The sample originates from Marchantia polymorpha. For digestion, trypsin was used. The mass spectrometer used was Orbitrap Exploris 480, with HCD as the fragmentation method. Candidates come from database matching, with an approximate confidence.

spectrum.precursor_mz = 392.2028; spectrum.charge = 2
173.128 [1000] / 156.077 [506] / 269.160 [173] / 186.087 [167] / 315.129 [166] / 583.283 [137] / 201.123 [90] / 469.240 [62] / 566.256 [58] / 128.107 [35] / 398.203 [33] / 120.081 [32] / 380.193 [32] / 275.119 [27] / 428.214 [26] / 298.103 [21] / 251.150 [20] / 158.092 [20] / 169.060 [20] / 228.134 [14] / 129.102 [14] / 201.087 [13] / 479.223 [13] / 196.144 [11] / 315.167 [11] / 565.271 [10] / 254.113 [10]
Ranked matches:
- SLNAEIH (99%)
PTMs: none
Molecular formula: C33H54N10O12
Precursor neutral mass: 782.391 Da
Peptide ends: one end was not made by the enzyme
Peaks accounted for: 156.077: y1; 269.160: y2; 398.203: y3; 469.240: y4; 583.283: y5; 201.123: b2; 315.167: b3; 251.150: y2-H2O; 380.193: y3-H2O; 565.271: y5-H2O; 566.256: y5-NH3; 173.128: a2; 158.092: NA-CO internal; 186.087: NA internal; 201.087: AE internal; 228.134: LN internal; 315.129: NAE internal; 428.214: LNAE internal